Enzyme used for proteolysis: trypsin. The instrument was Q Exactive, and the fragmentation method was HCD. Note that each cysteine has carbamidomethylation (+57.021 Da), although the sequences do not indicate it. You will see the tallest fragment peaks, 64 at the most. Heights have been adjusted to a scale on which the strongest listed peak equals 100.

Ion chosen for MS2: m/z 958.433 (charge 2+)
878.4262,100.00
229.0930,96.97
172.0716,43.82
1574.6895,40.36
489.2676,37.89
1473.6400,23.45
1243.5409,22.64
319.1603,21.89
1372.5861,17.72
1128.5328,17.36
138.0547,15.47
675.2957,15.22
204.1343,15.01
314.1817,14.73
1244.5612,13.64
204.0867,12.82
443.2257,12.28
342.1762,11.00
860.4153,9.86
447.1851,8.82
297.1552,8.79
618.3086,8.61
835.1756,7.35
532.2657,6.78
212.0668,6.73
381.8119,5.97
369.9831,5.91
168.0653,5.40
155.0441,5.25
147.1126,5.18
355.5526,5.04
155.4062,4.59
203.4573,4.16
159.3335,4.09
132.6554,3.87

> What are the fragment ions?
147.1126 y1 +K; 204.1343 y2 +G; 319.1603 y3 +D; 489.2676 y5 +GI; 618.3086 y6 +E; 878.4262 y8 +PY; 1128.5328 y10 +SY; 1243.5409 y11 +D; 1372.5861 y12 +E; 1473.6400 y13 +T; 1574.6895 y14 +T; 172.0716 b2 +NG; 229.0930 b3 +G; 342.1762 b4 +I; 443.2257 b5 +T; 860.4153 y8-H2O; 155.0441 b2-NH3; 212.0668 b3-NH3; 314.1817 a4; 447.1851 int. PYEG; 675.2957 int. PYEGID

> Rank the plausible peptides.
NGGITTEDSYPYEGIDGK - 99%

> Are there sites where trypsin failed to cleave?
Count: 0.

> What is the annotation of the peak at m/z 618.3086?
The signal at m/z 618.3086 is annotated y6: the last 6 residues (EGIDGK), charge 1+.